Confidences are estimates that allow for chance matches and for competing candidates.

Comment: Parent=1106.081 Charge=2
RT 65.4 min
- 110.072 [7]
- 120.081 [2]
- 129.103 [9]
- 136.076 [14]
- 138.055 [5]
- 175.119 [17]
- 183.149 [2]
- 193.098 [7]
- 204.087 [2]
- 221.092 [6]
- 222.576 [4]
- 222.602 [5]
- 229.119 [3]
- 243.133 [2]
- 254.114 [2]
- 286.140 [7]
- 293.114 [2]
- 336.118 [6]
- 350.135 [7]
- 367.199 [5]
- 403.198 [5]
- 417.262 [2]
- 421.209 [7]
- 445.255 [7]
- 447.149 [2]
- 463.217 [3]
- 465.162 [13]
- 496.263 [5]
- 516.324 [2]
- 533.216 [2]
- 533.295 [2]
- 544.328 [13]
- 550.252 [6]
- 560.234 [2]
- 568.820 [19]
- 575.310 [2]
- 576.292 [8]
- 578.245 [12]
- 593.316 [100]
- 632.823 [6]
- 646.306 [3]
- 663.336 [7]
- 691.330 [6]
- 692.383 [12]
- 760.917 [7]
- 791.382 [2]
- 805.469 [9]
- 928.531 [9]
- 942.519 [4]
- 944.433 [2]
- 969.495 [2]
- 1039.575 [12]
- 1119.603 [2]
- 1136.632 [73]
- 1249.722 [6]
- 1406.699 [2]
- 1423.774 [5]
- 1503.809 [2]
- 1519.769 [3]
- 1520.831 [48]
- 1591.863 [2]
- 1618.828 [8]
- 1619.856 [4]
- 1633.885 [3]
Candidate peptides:
1. LDGYELPSSLPPHLVPPSHR (prob. 99%)
Calculated monoisotopic mass: 2210.1484 Da | From protein: EH domain-containing protein 4 (EHD4, Q9H223) | Location: 515-534 | Organism: Homo sapiens | Observed mass: 2210.147 Da
Identified fragments: {"593.316": "y5", "1136.632": "y10", "1520.831": "y14", "568.820": "y10^2", "175.119": "y1", "136.076": "Y immonium", "544.328": "internal PPHLV", "465.162": "internal DGYE", "1039.575": "y9", "692.383": "y6", "578.245": "b5", "805.469": "y7", "576.292": "y5-17", "110.072": "H immonium", "193.098": "internal GY-28", "445.255": "internal LPPH", "350.135": "internal GYE", "760.917": "y14^2", "286.140": "b3", "663.336": "a6", "221.092": "internal GY", "550.252": "a5", "1249.722": "y11", "336.118": "internal DGY", "691.330": "b6", "496.263": "y4", "1423.774": "y13", "942.519": "y8", "463.217": "internal GYEL", "229.119": "b2", "1519.769": "b14", "1503.809": "y14-17", "243.133": "internal EL", "1406.699": "b13", "1119.603": "y10-17", "575.310": "y5-18", "944.433": "b9-18", "293.114": "internal YE", "560.234": "b5-18"}

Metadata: The sample analysed here came from Homo sapiens. The sample: material: kidney tissue; method: LC-MS/MS, Q Exactive HF. The peptides come from proteins digested with trypsin. Fragmentation | HCD.